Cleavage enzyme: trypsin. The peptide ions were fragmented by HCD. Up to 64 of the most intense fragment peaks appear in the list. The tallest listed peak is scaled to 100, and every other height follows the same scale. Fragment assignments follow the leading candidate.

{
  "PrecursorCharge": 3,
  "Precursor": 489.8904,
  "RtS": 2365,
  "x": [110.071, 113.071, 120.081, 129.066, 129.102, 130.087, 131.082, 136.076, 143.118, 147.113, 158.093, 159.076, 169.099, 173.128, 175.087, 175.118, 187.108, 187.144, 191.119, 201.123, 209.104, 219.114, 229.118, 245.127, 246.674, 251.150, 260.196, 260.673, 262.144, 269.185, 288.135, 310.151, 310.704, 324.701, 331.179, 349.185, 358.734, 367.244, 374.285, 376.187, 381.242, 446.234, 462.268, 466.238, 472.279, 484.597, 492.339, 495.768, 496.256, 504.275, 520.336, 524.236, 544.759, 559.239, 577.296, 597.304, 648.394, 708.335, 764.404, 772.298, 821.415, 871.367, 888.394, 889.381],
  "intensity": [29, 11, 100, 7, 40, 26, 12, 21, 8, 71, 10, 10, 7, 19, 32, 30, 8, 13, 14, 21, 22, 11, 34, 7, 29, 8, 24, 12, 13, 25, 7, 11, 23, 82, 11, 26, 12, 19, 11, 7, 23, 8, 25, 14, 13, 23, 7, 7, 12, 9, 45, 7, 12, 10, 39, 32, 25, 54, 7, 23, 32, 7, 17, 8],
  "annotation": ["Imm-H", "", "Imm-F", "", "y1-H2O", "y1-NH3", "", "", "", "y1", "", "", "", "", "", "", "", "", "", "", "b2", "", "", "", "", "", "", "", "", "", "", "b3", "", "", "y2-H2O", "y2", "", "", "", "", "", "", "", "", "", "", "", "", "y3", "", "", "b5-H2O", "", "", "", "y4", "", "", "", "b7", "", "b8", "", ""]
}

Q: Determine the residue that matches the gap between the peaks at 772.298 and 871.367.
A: Difference 99.069, in line with valine (V) (residue mass 99.068).

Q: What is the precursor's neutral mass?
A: 1466.649 Da, found by subtracting 1.00728 from the m/z and multiplying the difference by 3.

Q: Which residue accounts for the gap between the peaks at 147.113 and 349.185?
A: A gap of 202.072 fits tryptophan (W) with oxidation, residue mass 202.074.

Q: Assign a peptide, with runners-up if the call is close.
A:
1. AHTMTDDVTFW[Oxidation]K: 0.90

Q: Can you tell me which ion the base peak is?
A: The signal at m/z 120.081 is annotated Imm-F: the immonium ion of phenylalanine.

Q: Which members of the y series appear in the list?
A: y1, y2, y3 and y4.

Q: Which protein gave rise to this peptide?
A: Clathrin heavy chain 1 (CLTC, Q00610, Homo sapiens), residues 101 to 112 (shared; other genes: 2).